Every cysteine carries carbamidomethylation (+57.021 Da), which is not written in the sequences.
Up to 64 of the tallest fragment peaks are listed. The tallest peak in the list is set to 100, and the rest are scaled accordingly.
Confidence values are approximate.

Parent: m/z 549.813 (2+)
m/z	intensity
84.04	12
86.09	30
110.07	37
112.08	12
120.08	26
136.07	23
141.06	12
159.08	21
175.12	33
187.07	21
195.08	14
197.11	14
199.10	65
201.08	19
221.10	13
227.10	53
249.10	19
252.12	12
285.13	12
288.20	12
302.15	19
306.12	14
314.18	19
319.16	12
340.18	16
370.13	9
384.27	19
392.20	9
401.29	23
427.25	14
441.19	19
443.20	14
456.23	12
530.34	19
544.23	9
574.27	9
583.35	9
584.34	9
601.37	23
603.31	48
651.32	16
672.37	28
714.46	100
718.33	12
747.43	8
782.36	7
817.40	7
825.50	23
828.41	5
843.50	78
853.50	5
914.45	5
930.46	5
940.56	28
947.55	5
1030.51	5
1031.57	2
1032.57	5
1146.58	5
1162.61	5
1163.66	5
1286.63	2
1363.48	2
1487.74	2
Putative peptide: ASPELAELLR
How sure: firm, 99%
Formula: C48H83N13O16; Backbone bonds with an ion: 8 of 9; Precursor neutral mass: 1097.611 Da; Order not fixed by the main ion series: A1-S2
Annotation: y6 714.46, y7 843.50, y1 175.12, immonium L/I 86.09, y8 940.56, y3 401.29, y7-H2O 825.50, y5 601.37, b2 159.08, y4 530.34, ELA internal 314.18, y3-NH3 384.27, immonium E-H2O 84.04, b2-H2O 141.06, y2 288.20, y5-H2O 583.35, y5-NH3 584.34

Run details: Phosphoproteomic-style LC-MS/MS runs of what is probably Klebsiella pneumoniae, with peptides enriched by hydroxy acid-modified metal oxide chromatography (HAMMOC). Runs include enriched samples, a precipitate fraction and a magA-labelled sample set, each in duplicate. Cleavage enzyme: trypsin.